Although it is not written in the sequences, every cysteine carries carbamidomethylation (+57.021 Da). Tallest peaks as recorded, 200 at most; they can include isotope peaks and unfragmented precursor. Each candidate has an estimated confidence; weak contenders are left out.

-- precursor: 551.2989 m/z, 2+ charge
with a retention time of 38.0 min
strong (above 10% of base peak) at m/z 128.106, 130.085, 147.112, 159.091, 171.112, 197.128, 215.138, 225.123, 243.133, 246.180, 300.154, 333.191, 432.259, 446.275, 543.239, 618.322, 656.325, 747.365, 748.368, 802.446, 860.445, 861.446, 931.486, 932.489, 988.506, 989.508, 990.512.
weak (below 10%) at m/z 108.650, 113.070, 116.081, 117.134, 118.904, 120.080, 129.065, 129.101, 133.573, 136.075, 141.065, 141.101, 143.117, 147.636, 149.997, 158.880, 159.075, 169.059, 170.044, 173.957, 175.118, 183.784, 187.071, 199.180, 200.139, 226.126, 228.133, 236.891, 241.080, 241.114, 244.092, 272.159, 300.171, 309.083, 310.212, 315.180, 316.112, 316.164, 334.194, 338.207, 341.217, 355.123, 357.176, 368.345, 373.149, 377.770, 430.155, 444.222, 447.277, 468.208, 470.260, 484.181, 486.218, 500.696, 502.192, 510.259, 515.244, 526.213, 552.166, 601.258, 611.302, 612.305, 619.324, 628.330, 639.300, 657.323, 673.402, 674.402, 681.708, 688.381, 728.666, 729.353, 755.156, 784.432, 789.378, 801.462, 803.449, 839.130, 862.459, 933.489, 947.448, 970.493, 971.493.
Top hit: IGEENILWK (confidence 99%)
Formula: C51H80N12O15
Monoisotopic mass: 1100.5866 Da
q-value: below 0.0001
Protein match: GH3 auxin-responsive promoter (Fjoh_1025, A5FL67)
Position in protein: 82-90
Taxon: Flavobacterium johnsoniae
Matched peaks: y1 = 147.112, y2 = 333.191, y3 = 446.275, y5 = 673.402, y6 = 802.446, y7 = 931.486, y8 = 988.506, b2 = 171.112, b3 = 300.154, b5 = 543.239, b6 = 656.325, y1-H2O = 129.101, y1-NH3 = 130.085, y2-H2O = 315.180, y2-NH3 = 316.164, y6-H2O = 784.432, y8-H2O = 970.493, b5-NH3 = 526.213, b6-NH3 = 639.300, a2 = 143.117, a3 = 272.159, a5 = 515.244, a6 = 628.330, internal GE-CO = 159.075, internal GE-H2O = 169.059, internal GE = 187.071, internal NI-CO = 200.139, internal NI = 228.133, internal EN = 244.092, internal LW = 300.171, internal GEE = 316.112, internal NIL = 341.217, internal ENI = 357.176, internal GEEN = 430.155, internal ENIL = 470.260, internal EENI = 486.218, Imm-W = 159.091, y2 13C = 334.194, y3 13C = 447.277, b6 13C = 657.323, y5 13C = 674.402, y6 13C = 803.449, y7 13C = 932.489, y7 13C2 = 933.489, y8-H2O 13C = 971.493, y8 13C = 989.508, y8 13C2 = 990.512

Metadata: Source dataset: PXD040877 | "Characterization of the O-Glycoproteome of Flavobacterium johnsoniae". Sample: Flavobacterium johnsoniae UW101. Conditions of this sample: strain: UW101; extract: SDS-PAGE gel bands, trypsin digest. Peptides were produced with trypsin as the protease. Which instrument? Orbitrap Fusion Lumos.